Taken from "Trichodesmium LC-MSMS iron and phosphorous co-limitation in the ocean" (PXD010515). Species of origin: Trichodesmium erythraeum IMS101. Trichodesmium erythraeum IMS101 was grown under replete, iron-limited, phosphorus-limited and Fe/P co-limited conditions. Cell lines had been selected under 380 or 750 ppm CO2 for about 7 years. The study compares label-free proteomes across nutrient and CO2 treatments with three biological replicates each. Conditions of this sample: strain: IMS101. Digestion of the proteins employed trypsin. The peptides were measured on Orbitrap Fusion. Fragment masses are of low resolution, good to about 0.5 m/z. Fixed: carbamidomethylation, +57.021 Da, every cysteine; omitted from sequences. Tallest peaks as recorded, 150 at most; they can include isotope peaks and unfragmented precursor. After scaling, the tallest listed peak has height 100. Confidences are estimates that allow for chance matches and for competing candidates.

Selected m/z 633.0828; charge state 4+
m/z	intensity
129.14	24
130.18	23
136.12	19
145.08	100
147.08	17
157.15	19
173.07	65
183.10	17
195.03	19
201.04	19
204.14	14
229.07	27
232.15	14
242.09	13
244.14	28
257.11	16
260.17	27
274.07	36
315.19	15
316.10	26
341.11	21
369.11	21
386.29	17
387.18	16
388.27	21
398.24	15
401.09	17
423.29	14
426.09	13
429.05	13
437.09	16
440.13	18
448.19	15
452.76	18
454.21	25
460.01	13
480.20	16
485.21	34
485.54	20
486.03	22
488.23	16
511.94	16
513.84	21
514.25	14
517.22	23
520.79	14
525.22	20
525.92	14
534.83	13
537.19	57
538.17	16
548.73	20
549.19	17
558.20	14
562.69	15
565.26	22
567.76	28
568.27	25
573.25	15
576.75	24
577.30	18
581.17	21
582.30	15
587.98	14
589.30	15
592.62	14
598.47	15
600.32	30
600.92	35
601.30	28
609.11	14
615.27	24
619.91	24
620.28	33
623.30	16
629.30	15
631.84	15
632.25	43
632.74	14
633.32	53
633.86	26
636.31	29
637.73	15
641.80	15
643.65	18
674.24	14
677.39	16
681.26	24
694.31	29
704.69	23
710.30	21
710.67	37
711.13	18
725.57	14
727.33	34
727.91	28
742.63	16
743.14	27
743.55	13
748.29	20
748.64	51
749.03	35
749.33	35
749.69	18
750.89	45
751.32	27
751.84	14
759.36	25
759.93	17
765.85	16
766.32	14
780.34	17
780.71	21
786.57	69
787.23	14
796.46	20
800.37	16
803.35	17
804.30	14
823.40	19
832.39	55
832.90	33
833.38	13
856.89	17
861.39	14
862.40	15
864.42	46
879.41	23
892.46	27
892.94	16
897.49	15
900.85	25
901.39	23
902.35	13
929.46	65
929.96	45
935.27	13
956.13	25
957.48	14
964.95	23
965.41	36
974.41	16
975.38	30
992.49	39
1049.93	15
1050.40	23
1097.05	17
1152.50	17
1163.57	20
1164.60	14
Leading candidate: TALDSLAGHYSSYPNRPVPDKLK - 99%
Bonds covered: 14 of 22
Protein's organism: Trichodesmium erythraeum
Order taken from the database: T1-A2, G8-H9, S11-Y13, P14-R16, P17-V18, P19-D20
Fragment matches: immonium Y = 136.12; a2+ = 145.08; y1+ = 147.08; b2+ = 173.07; y2+ = 260.17; y3+ = 388.27; b4+ = 401.09; b5+ = 488.23; y5+ = 600.32; y16+++ = 620.28; y19+++ = 710.67; y20+++ = 749.03; y13++ = 750.89; y21+++ = 786.57; y7+ = 796.46; y14++ = 832.39; y16++ = 929.46; y17++ = 964.95; y10+ = 1163.57; y10+ isotope = 1164.60